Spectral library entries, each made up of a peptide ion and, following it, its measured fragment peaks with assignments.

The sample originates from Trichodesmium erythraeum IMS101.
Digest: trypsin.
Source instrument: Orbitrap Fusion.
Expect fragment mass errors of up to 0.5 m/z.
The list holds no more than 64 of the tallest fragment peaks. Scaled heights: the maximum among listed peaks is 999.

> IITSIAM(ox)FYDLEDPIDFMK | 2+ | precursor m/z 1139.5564
154.17, 72
171.15, 92
183.10, 72
199.15, 295 (a2)
227.15, 212 (b2)
272.04, 77
284.14, 180
295.13, 79
302.12, 99
326.11, 189
330.09, 129
342.26, 116
353.14, 125
355.19, 138
358.04, 84
366.17, 104
369.21, 72
373.23, 84
379.21, 90
387.22, 101 (a4)
397.19, 252 (b4-H2O)
398.26, 72 (b4-H2O iso1)
401.19, 95
415.20, 132 (b4)
425.14, 197 (y3)
426.12, 79 (y3 iso1)
429.17, 88
438.21, 91
441.11, 87
445.22, 181
460.14, 77
473.18, 145
479.25, 72
514.29, 73
521.27, 89
528.25, 110 (b5)
536.73, 74
540.19, 115 (y4)
548.24, 100
551.28, 72
552.06, 82
553.22, 85
561.02, 94
570.24, 88
576.26, 78
588.34, 75
599.32, 75 (b6)
615.36, 77
666.32, 91
694.31, 133
698.24, 73
750.36, 999 (y6)
751.29, 341 (y6 iso1)
759.56, 76
824.31, 88
832.34, 104
847.51, 78 (y7-H2O)
865.37, 221 (y7)
995.48, 78
1004.48, 131
1107.53, 82 (y9)
1108.54, 96
1385.61, 124 (y11)
1386.51, 91 (y11 iso1)
P(correct): 0.99

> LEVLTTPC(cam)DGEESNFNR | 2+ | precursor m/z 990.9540
147.06, 100
185.18, 222
197.11, 104
242.18, 136
243.11, 591 (b2)
245.18, 98
296.19, 103
298.20, 125
340.20, 188
342.08, 255 (b3)
374.11, 130
416.74, 168
425.25, 125
427.21, 116 (a4)
517.17, 148
532.27, 103 (y4-H2O)
546.22, 175
553.07, 185
558.25, 109
574.26, 107
575.72, 97
632.78, 115
637.27, 107 (y5)
639.48, 125 (b6-H2O)
655.52, 113
680.34, 104
718.49, 146
725.82, 149
745.94, 97
746.39, 110
757.37, 123
762.20, 128
767.33, 101
772.45, 107
811.99, 525
857.48, 111
872.88, 180
874.31, 319
935.22, 171
952.38, 443 (y8)
955.98, 292
964.10, 502
973.53, 128
976.88, 107
1011.19, 117
1011.92, 103
1035.39, 110
1054.49, 103
1067.34, 190 (y9)
1088.50, 117
1101.55, 102
1135.31, 140
1147.68, 173
1210.12, 98
1227.38, 104 (y10)
1299.51, 109
1324.48, 999 (y11)
1325.49, 421 (y11 iso1)
1331.96, 97
1426.46, 123
1508.75, 127
1526.58, 362 (y13)
1527.65, 117
1622.69, 99 (y14-NH3)
P(correct): 0.99

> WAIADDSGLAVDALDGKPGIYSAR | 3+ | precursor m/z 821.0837
136.10, 145 (imm. Y)
158.13, 142
159.12, 224 (imm. W)
175.04, 108 (y1)
185.10, 144
186.08, 129
230.14, 350 (a2)
235.10, 152
241.08, 135
258.11, 510 (b2)
259.05, 112
286.14, 135
301.18, 121
350.17, 106
428.22, 106
454.17, 119
488.17, 115 (y14 3+)
519.24, 111
541.25, 114
559.28, 201
612.36, 134
623.46, 107
630.28, 181
666.36, 133 (y6)
682.38, 118
687.15, 109
700.32, 124 (b14 2+)
720.18, 115
729.26, 207
745.28, 109
746.39, 162 (y7-NH3)
747.83, 114
761.30, 128
763.38, 999 (y7)
764.35, 453 (y7 iso1)
765.41, 125
766.83, 178
767.38, 203 (y15 2+)
777.41, 155
788.34, 170 (a8)
814.81, 161
849.56, 152
906.16, 120
933.42, 107
937.48, 108
948.51, 390 (y9)
949.54, 235 (y9 iso1)
1046.49, 111 (y10-NH3 or y21 2+)
1046.95, 130
1047.47, 108
1051.54, 105
1063.54, 216 (y10)
1064.43, 158 (y10 iso1)
1106.54, 144
1132.56, 148
1166.57, 104
1167.48, 145
1176.59, 151 (y11)
1247.65, 192 (y12)
1362.70, 168 (y13)
1363.60, 196
1364.75, 143
1461.72, 108 (y14)
1533.80, 125
P(correct): 0.99

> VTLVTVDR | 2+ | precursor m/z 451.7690
127.97, 160
129.07, 232
130.25, 185
136.07, 248
137.20, 126
143.11, 515
147.07, 218
158.11, 144 (y1-NH3)
173.06, 404 (a2)
175.12, 800 (y1)
176.10, 179
183.14, 235 (b2-H2O)
187.12, 348
201.13, 250 (b2)
215.12, 114
233.17, 136
248.18, 165
260.19, 159
271.17, 146
273.11, 259 (y2-NH3)
296.18, 300 (b3-H2O)
314.16, 117 (b3)
339.91, 115
354.09, 121
357.05, 163
367.16, 208
375.21, 113
389.26, 146 (y3)
390.11, 115
405.14, 177
413.58, 136
417.18, 165
423.18, 133
423.66, 188
431.20, 123
432.26, 112
432.74, 112
434.11, 188
437.11, 129
439.16, 147
444.73, 125
454.18, 152
470.14, 115
472.20, 114 (y4-H2O)
474.25, 149
490.21, 699 (y4)
490.63, 145
491.25, 266
501.22, 163
504.19, 177
509.78, 311
510.32, 219
524.31, 156
529.22, 115
548.27, 125
589.29, 999 (y5)
590.37, 548
634.36, 241
640.27, 114
702.39, 811 (y6)
703.36, 378 (y6 iso1)
731.35, 145
803.40, 297 (y7)
804.43, 278
P(correct): 0.99